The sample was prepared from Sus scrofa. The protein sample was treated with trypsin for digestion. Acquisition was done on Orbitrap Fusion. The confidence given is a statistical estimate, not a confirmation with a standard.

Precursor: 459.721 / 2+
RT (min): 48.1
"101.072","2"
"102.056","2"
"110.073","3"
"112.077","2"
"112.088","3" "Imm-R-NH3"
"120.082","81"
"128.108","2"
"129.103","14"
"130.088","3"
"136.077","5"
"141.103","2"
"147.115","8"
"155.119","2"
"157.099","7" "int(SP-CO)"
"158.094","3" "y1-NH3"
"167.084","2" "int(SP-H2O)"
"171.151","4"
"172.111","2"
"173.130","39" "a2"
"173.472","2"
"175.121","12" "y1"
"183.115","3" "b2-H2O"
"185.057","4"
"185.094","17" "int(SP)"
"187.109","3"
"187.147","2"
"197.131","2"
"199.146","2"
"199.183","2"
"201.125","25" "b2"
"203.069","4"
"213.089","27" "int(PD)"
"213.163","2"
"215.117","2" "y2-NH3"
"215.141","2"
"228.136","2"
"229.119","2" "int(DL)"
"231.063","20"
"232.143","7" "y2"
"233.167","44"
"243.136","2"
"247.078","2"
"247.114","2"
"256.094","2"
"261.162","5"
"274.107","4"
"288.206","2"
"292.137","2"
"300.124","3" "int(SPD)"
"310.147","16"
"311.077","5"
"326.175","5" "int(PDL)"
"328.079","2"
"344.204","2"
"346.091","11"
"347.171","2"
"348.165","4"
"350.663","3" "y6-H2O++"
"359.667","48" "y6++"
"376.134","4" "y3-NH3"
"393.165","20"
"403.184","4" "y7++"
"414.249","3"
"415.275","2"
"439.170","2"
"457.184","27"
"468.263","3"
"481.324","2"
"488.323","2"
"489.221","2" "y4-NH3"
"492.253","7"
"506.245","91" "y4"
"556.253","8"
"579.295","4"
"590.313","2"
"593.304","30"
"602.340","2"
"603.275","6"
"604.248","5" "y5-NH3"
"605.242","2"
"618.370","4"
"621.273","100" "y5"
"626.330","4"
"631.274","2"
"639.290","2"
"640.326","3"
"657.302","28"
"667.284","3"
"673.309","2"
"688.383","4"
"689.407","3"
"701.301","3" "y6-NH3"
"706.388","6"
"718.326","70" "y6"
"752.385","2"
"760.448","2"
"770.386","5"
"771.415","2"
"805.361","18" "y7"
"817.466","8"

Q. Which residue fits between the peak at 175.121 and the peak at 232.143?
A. The step is 57.022; glycine (G) has residue mass 57.021 and matches it.

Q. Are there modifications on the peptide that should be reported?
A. Modified: yes (carboxymethylation on C6).

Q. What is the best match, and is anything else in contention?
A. ISPDLC(cm)GR
Estimated confidence: 99%